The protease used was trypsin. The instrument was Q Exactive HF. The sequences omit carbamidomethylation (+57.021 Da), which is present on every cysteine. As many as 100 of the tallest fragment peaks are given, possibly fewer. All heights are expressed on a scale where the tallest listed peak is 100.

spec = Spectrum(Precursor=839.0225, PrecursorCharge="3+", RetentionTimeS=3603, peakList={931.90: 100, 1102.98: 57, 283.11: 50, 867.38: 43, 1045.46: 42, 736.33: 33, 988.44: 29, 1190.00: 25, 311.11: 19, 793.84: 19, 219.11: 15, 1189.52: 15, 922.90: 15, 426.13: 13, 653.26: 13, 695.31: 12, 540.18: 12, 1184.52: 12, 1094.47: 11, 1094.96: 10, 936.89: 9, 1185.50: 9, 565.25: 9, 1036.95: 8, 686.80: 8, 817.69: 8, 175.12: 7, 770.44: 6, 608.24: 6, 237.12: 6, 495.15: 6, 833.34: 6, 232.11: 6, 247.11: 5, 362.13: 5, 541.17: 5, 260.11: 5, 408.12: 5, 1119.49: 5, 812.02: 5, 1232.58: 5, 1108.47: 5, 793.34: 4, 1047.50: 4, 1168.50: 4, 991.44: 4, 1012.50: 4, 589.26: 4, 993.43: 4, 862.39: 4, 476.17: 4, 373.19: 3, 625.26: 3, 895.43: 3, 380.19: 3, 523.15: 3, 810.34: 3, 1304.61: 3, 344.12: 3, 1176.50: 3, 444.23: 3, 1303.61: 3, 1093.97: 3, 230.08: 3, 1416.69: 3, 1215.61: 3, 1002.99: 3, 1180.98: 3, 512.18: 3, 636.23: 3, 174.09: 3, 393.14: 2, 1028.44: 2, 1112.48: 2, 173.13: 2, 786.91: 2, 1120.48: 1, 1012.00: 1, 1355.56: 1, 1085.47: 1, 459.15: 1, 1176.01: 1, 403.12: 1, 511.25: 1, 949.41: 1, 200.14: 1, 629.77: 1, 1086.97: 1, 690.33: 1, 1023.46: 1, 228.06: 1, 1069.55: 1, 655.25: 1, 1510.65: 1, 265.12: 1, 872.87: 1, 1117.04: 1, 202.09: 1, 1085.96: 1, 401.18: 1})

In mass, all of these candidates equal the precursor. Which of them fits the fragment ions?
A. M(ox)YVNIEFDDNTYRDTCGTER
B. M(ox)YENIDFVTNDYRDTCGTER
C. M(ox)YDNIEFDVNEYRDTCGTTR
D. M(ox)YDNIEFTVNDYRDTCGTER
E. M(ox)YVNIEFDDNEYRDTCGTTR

C (M(ox)YDNIEFDVNEYRDTCGTTR). Matching b and y ions: 7 for A, 7 for B, 18 for C, 12 for D and 10 for E.

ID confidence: confident
Annotation:
  175.12 y1
  230.08 int. DN
  247.11 b2-CH4SO
  283.11 a2
  311.11 b2
  362.13 b3-CH4SO
  393.14 int. YDN
  408.12 b3-H2O
  426.13 b3
  476.17 b4-CH4SO
  512.18 a4
  523.15 b4-NH3
  540.18 b4
  565.25 y9^2+
  589.26 b5-CH4SO
  625.26 a5
  629.77 y10^2+
  636.23 b5-NH3
  653.26 b5
  686.80 y11^2+
  695.31 y6
  736.33 y12^2+
  793.84 y13^2+
  810.34 y7
  817.69 precursor-CH4SO^3+
  833.34 precursor-NH3^3+
  867.38 y14^2+
  922.90 y15-H2O^2+
  931.90 y15^2+
  949.41 y8-NH3
  988.44 y16^2+
  1036.95 y17-NH3^2+
  1045.46 y17^2+
  1093.97 y18-H2O^2+
  1094.47 y18-NH3^2+
  1102.98 y18^2+
  1112.48 y9-NH3
  1176.01 y19-NH3^2+
  1176.50 y19-NH3^2+ M+1
  1184.52 y19^2+
  1355.56 y11-NH3